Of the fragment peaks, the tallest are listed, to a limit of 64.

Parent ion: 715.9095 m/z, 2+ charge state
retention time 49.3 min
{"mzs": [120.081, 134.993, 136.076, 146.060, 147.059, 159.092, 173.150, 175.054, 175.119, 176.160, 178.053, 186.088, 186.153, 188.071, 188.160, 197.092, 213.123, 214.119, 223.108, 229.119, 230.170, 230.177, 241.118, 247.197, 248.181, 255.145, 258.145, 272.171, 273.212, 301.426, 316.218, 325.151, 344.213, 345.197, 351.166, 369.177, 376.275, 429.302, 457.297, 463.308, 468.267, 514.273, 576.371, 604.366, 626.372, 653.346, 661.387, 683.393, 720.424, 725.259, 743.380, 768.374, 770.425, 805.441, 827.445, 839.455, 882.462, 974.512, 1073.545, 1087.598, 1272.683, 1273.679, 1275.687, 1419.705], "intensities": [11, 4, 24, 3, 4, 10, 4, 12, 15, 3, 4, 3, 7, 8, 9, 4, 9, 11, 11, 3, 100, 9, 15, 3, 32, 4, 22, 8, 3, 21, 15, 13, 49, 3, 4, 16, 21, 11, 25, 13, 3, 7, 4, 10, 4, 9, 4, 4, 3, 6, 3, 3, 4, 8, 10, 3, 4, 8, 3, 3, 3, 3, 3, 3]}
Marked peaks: 376.275 y1 +K[TMT6plex] | 463.308 y2 +S | 626.372 y3 +Y | 683.393 y4 +G | 770.425 y5 +S | 827.445 y6 +G | 974.512 y7 +F | 1087.598 y8 +L | 344.213 b1 +[TMT6plex]-N | 457.297 b2 +L | 604.366 b3 +F | 661.387 b4 +G | 805.441 b6 +SG | 316.218 a1 | 429.302 a2 | 576.371 a3 | 120.081 immonium F | 136.076 immonium Y | 230.170 intact tag
Call: [TMT6plex]-NLFGSGYSK[TMT6plex] - secure, 99%
Calculated mass: 1429.7971 Da
Backbone bonds with an ion: 8 of 8

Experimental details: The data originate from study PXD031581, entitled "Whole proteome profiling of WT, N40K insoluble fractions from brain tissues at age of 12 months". Organism: Mus musculus. The sample: run type: fraction series; material: hippocampus; time: 12 months of age; extract: RIPA-insoluble fraction (8 M urea, 2% SDS); tmt mix: wild type and N40K transgenic; fraction: 32. The protease used was trypsin. Acquisition: HCD on Q Exactive HF.